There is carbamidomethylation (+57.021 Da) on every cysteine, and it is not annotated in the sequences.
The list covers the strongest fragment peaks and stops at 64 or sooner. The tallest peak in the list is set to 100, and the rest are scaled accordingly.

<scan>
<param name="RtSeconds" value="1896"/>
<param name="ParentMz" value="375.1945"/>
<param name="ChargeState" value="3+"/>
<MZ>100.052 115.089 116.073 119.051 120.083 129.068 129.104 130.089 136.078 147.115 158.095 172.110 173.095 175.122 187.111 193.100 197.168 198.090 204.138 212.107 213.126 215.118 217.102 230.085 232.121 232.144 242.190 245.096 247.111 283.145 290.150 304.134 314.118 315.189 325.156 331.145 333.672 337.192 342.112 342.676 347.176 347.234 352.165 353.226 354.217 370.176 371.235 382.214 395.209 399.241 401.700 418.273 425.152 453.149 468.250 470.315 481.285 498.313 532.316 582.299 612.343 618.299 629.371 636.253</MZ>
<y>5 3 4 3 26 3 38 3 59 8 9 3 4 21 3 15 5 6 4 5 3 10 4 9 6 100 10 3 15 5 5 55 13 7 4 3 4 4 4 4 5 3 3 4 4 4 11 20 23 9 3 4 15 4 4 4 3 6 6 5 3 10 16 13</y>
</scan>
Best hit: KLEN(-nh3)NFYGR (tentative); alternatively KLENN(-nh3)FYGR (speculative)
Positional isomers that this scan does not fully resolve.
Measured neutral mass: 1122.562 Da
Peak labels, assuming the first:
* 120.08 = imm(F)
* 136.08 = imm(Y)
* 158.10 = y1-NH3+
* 175.12 = y1+
* 215.12 = y2-NH3+
* 232.14 = y2+
* 242.19 = b2+
* 353.23 = b3-H2O+
* 371.24 = b3+
* 395.21 = y3+
* 468.25 = b4+
* 582.30 = b5+

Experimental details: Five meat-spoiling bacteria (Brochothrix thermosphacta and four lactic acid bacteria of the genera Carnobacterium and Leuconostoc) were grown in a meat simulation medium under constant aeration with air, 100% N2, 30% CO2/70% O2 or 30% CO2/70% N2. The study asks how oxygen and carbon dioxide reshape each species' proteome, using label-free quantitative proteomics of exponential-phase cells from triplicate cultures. The digestion used trypsin. Run on Q Exactive HF-X, fragmented with HCD.